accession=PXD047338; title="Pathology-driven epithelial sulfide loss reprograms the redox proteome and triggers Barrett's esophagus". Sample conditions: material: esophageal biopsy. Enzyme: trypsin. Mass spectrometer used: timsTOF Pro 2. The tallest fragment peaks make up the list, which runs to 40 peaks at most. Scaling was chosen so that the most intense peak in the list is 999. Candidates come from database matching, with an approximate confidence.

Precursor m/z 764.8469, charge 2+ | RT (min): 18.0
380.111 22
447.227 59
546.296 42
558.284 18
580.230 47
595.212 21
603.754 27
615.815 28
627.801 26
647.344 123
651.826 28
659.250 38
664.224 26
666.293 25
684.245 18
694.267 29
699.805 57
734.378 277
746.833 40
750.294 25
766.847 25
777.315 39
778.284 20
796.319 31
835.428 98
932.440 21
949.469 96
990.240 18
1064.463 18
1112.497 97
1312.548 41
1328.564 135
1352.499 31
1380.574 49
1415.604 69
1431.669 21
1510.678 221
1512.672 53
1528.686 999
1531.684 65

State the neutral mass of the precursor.
Taking the proton mass 1.00728 off the m/z and then multiplying by 2 gives 1527.679 Da.

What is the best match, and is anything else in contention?
LSSEM(diox)NTSTVNSAR
Match probability: 0.90

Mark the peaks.
y4 447.23, y5 546.30, y6 647.34, y7 734.38, y8 835.43, y9 949.47, y10 1112.50, y12 1328.56, y13 1415.60, b5 580.23, b6 694.27, y9-NH3 932.44, y13-NH3²⁺ 699.81, b7-H2O 777.32, b7-NH3 778.28, b10-H2O 1064.46, parent 1528.69, int. SEM(diox) 380.11

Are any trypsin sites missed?
No site was missed.